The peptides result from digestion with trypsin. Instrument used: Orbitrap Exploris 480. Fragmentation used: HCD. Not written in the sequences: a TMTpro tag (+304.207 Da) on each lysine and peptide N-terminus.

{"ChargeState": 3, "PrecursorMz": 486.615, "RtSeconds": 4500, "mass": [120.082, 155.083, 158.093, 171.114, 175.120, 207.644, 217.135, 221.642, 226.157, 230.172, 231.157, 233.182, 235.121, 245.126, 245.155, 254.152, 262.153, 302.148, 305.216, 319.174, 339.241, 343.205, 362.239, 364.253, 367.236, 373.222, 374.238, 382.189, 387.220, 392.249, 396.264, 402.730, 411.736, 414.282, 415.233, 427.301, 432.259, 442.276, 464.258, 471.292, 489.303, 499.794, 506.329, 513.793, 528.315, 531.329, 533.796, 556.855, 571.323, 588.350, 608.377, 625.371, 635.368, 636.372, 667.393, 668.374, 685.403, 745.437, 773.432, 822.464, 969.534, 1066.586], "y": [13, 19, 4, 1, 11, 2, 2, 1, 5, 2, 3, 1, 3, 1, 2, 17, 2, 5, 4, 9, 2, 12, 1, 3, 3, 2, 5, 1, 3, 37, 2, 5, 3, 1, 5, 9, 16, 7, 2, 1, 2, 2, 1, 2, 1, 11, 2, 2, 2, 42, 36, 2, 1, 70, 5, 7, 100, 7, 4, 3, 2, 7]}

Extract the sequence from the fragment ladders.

Since the precursor at m/z 486.615 has charge 3+, its neutral mass is 1456.823 Da.

The y series is read from the C-terminus and starts from water plus a proton (19.018):
y1 175.120: +156.102 = R
y2 262.153: +87.033 = S
y3 319.174: +57.021 = G
y4 432.259: +113.085 = L/I
y5 531.329: +99.070 = V
y6 588.350: +57.021 = G
y7 685.403: +97.053 = P
y8 822.464: +137.061 = H
y9 969.534: +147.070 = F
y10 1066.586: +97.052 = P
From the last y ion to the intact peptide (MH+): 391.24 = S with the terminal +304.21

Beginning at a proton (1.007), read the b ions from the N-terminus:
b1 392.249: +391.242 = S with the terminal +304.21
b2 489.303: +97.054 = P
b3 636.372: +147.069 = F
b4 773.432: +137.060 = H

Peptide matched to the spectrum: SPFHPGVLGSR, computed mass 1456.811 Da. Note that the steps do not separate L from I.

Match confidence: 99%
Marked peaks: [(120.082, "imm(F)"), (155.083, "internal PG"), (158.093, "y1-NH3"), (171.114, "internal LG"), (175.120, "y1"), (235.121, "internal HP"), (245.126, "y2-NH3"), (254.152, "internal PGV"), (262.153, "y2"), (302.148, "y3-NH3"), (305.216, "intact tag"), (319.174, "y3"), (343.205, "y7++"), (364.253, "a1"), (367.236, "internal PGVL"), (382.189, "internal PFH"), (387.220, "b4++"), (392.249, "b1"), (402.730, "y8-H2O++"), (411.736, "y8++"), (415.233, "y4-NH3"), (432.259, "y4"), (464.258, "b6++"), (471.292, "b2-H2O"), (489.303, "b2"), (513.793, "b7++"), (531.329, "y5"), (533.796, "y10++"), (571.323, "y6-NH3"), (588.350, "y6"), (608.377, "a3"), (636.372, "b3"), (667.393, "y7-H2O"), (668.374, "y7-NH3"), (685.403, "y7"), (745.437, "a4"), (773.432, "b4"), (822.464, "y8"), (969.534, "y9"), (1066.586, "y10")]